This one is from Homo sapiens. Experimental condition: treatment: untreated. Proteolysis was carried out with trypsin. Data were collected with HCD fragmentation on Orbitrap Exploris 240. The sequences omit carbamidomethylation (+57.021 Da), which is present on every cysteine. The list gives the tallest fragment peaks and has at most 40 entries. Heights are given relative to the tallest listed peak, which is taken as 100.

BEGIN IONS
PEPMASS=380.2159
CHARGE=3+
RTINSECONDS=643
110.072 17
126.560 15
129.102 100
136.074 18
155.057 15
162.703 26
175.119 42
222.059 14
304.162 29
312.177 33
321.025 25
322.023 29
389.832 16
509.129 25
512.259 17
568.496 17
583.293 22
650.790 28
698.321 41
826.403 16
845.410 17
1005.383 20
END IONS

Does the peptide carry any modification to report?
No modification to report.

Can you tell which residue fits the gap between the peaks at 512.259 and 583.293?
A residue mass of 71.037, that of alanine (A), matches the observed gap of 71.034.

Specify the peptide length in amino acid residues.
A total of 10 residues.

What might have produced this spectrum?
KALKDAAEHR, probability 99%

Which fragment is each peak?
175.119 [y1]; 312.177 [y2]; 512.259 [y4]; 583.293 [y5]; 698.321 [y6]; 110.072 [immonium H]

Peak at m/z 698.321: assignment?
m/z 698.321 is labelled y6, which refers to the last 6 residues (DAAEHR), charge 1+.

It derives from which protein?
Small ribosomal subunit protein mS26 (MRPS26, Q9BYN8), residues 94 to 103.

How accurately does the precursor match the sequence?
Taking 380.2158 as the calculated m/z, the error equals +0.4 ppm.

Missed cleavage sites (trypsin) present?
2 missed, following K1 and K4.